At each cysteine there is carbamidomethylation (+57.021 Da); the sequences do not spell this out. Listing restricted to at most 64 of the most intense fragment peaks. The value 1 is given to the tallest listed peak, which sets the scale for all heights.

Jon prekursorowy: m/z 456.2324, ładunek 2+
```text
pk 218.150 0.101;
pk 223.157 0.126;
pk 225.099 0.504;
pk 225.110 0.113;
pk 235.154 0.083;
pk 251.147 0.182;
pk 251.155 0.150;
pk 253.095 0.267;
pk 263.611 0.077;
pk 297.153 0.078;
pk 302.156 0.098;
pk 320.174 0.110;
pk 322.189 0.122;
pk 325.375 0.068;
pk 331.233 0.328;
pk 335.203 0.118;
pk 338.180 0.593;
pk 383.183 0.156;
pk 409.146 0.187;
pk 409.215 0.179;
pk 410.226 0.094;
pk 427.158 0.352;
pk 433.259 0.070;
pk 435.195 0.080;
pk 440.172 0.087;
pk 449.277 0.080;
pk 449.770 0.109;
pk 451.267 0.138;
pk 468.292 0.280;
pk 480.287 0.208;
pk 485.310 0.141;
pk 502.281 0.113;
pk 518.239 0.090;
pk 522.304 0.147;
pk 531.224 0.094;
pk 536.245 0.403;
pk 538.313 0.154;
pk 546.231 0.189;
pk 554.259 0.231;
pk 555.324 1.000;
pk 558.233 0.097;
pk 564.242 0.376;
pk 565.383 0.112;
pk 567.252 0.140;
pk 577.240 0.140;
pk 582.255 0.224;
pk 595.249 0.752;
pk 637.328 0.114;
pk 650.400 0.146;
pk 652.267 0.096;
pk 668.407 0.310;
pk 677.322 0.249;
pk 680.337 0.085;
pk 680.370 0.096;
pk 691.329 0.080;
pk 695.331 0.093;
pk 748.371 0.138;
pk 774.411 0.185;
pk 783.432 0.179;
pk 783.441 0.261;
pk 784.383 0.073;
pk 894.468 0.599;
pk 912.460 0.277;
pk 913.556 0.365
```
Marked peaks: 485.310 (y5); 774.411 (y8 +DSS); 253.095 (b2 +HD); 427.158 (b4 +SS); 595.249 (b6 +PA); 383.183 (b8(2+) +IG); 468.292 (y5-NH3); 555.324 (y6-NH3); 409.146 (b4-H2O); 577.240 (b6-H2O); 225.099 (a2); 567.252 (a6)
Leading candidate: HDSSPAIGK
Match probability: 95%
Modifications: none; Elemental formula: C38H62N12O14; Calculated monoisotopic mass: 910.4508 Da; Precursor mass error: -0.7 ppm; Matched intensity: 32%; Taxon: Caulobacter vibrioides; Neutral mass: 910.450 Da

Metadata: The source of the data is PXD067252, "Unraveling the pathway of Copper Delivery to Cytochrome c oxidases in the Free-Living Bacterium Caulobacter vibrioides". Source species: Caulobacter vibrioides NA1000. The study examines how Caulobacter vibrioides delivers copper to its aa3-type and cbb3-type cytochrome c oxidases, including the roles of the FixI ATPase, the PccA chaperone, CtaG and the outer membrane receptor TccA. Label-free proteomics compared whole-cell proteomes of wild type and Cu-trafficking or oxidase mutants, and of cells grown aerobically or microaerobically in PYE medium. Experimental condition: strain: NA1000; material: whole cells. Protein cleavage by trypsin. The instrument used was timsTOF Pro.